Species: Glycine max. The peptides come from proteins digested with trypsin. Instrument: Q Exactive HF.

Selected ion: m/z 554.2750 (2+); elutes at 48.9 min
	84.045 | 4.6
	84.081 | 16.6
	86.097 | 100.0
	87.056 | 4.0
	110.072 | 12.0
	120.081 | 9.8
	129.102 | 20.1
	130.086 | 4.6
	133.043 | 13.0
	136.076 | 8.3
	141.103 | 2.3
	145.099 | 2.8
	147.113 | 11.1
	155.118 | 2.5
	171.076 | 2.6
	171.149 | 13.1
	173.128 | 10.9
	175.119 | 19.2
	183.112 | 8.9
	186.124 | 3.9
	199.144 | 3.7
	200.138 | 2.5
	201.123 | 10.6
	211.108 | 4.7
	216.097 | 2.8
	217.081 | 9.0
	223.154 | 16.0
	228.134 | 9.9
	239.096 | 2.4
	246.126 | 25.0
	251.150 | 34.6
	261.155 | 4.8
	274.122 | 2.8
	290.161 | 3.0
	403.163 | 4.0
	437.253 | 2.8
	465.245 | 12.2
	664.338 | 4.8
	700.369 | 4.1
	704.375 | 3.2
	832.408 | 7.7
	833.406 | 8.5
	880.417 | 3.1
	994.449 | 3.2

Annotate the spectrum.
147.11	y1
261.16	y2
465.25	y4
664.34	y6
880.42	y8
994.45	y9
228.13	b2
129.10	y1-H2O
130.09	y1-NH3
211.11	b2-NH3
200.14	a2
84.05	imm Q-NH3
84.08	imm K-NH3
86.10	imm L/I
87.06	imm N
120.08	imm F

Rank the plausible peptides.
INTDAQGFNK
Certainty: 99%
Could also be: none in contention

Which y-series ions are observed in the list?
y1, y2, y4, y6, y8 and y9.

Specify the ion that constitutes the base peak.
The ion at m/z 86.097 is imm L/I, corresponding to the immonium ion of leucine or isoleucine.